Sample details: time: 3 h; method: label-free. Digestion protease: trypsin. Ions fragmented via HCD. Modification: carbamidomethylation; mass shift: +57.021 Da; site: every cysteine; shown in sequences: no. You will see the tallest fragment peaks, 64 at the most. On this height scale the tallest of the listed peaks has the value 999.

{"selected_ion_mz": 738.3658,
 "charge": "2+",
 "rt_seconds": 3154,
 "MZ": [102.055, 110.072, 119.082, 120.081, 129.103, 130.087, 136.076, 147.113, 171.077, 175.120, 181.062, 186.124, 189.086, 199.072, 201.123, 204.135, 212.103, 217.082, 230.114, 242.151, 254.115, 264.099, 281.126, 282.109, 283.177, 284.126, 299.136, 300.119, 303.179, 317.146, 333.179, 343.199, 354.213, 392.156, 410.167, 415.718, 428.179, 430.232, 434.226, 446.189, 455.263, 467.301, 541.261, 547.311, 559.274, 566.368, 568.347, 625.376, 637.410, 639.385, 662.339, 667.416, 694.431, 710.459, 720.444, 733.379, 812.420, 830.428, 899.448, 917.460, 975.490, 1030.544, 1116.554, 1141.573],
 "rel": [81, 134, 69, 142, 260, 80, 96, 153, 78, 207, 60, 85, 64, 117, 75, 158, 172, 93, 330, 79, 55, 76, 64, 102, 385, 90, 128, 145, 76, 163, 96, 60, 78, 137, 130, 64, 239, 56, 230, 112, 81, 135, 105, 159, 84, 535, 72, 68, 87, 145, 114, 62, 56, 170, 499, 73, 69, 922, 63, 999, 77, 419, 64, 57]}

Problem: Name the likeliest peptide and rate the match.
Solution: ESTQLSPADLTEGK
Confidence in the match: 99%

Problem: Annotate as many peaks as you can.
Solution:
917.46 y(9)+
830.43 y(8)+
1030.54 y(10)+
230.11 int. TQ
129.10 y(1)-H2O+
428.18 b(4)-H2O+
434.23 y(4)+
212.10 int. TQ-H2O
317.15 int. STQ
547.31 y(5)+
204.14 y(2)+
147.11 y(1)+
300.12 b(3)-H2O+
299.14 int. STQ-H2O
199.07 b(2)-H2O+
662.34 y(6)+
446.19 b(4)+
541.26 b(5)-H2O+
333.18 y(3)+
217.08 b(2)+
284.13 int. PAD
186.12 y(2)-H2O+
559.27 b(5)+
102.06 a(1)+
130.09 y(1)-NH3+
242.15 int. QL
201.12 int. LS
733.38 y(7)+
812.42 y(8)-H2O+
415.72 y(8)++
189.09 a(2)+
899.45 y(9)-H2O+
343.20 int. TQL
1141.57 y(11)-NH3+
430.23 int. STQL

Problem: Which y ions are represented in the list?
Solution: y1, y2, y3, y4, y5, y6, y7, y8, y9 and y10.

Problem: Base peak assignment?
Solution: What appears at m/z 917.460 is y(9)+, namely the last 9 residues (SPADLTEGK), charge 1+.

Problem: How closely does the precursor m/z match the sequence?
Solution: By calculation the m/z is 738.3648, which means an error of +1.3 ppm.